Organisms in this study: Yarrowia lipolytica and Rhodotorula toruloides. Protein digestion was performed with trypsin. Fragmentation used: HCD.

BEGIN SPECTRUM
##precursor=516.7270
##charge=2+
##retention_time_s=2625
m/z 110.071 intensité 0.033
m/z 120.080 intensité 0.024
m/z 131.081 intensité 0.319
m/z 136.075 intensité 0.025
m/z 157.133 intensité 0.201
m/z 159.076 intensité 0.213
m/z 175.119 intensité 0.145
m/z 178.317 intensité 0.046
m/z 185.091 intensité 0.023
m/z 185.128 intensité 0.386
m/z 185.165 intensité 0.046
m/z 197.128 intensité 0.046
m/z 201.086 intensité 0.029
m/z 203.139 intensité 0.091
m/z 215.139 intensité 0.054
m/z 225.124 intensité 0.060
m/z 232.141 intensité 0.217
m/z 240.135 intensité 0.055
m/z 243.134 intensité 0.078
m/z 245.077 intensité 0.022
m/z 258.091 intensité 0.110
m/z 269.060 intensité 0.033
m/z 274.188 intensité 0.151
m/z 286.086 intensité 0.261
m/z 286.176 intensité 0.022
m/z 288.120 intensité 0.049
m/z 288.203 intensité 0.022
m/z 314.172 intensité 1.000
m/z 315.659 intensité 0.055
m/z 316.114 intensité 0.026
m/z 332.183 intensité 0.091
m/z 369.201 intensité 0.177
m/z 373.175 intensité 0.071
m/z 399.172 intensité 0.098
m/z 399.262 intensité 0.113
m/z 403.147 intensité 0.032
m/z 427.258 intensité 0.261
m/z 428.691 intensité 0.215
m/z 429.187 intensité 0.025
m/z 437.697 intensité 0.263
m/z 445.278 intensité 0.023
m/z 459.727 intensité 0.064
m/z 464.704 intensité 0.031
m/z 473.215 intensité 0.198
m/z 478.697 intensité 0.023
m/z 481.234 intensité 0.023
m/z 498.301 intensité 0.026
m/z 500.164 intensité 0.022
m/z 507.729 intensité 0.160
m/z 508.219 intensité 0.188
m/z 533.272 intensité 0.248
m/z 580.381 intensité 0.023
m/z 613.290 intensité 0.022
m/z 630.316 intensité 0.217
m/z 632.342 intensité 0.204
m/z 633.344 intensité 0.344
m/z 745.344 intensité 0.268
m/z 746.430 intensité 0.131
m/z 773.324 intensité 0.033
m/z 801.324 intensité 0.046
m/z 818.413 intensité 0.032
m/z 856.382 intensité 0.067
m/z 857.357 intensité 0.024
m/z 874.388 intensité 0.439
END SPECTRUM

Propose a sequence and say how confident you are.
SAEDNFHGR, 99%

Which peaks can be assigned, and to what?
110.071 (immonium H); 120.080 (immonium F); 131.081 (a2); 159.076 (b2); 175.119 (y1); 201.086 (internal AE); 232.141 (y2); 245.077 (internal ED); 288.120 (b3); 315.659 (y5(2+)); 316.114 (internal AED); 369.201 (y3); 373.175 (y6(2+)); 403.147 (b4); 428.691 (y7-18(2+)); 429.187 (y7-17(2+)); 437.697 (y7(2+)); 464.704 (y8-17(2+)); 473.215 (y8(2+)); 500.164 (b5-17); 507.729 (prec-18(2+)); 508.219 (prec-17(2+)); 613.290 (y5-17); 630.316 (y5); 745.344 (y6); 773.324 (a7); 801.324 (b7); 856.382 (y7-18); 857.357 (y7-17); 874.388 (y7)

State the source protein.
ornithine aminotransferase (FGENESH: predicted gene_6.511, A0A0K3CFI5, Rhodotorula toruloides), residues 173 to 181.